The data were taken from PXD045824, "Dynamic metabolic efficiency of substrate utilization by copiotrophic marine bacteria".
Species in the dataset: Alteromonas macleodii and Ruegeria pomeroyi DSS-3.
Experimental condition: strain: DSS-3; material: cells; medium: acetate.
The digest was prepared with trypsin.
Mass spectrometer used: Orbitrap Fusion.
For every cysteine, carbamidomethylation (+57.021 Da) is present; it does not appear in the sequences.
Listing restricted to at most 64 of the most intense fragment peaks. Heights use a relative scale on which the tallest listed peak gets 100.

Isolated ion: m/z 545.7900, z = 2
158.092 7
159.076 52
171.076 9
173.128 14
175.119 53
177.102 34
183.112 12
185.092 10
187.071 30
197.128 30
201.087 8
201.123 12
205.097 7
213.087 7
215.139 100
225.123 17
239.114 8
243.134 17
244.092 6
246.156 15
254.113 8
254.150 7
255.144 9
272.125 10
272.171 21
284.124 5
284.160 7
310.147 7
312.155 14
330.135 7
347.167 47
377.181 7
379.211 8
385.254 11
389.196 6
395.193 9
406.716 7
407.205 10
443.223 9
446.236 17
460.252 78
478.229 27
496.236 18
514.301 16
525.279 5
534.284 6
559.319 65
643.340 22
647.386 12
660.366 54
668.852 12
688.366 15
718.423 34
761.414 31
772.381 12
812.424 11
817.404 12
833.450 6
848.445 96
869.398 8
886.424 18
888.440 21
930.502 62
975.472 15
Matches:
1) ELSTTVLGDR | 0.99
Modified residues: none; Chemical formula: C45H79N13O18; Calculated monoisotopic mass: 1089.5666 Da; Matched intensity: 46%; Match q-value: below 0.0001; Protein: D-alanine--D-alanine ligase (ddl, Q5LU57); Location: 182-191; Protein's organism: Ruegeria pomeroyi; Order not shown by the fragments: E1-L2, G8-D9
Matched peaks: 175.119 y1, 347.167 y3, 460.252 y4, 559.319 y5, 660.366 y6, 761.414 y7, 848.445 y8, 243.134 b2, 158.092 y1-17, 443.223 y4-17, 643.340 y6-17, 225.123 b2-18, 312.155 b3-18, 215.139 a2
Apparently also in the isolation window: LSAEEIAEAR (2+), giving 201.123 b2, 246.156 y2, 446.236 y4, 688.366 y6, 817.404 y7, 888.440 y8, 975.472 y9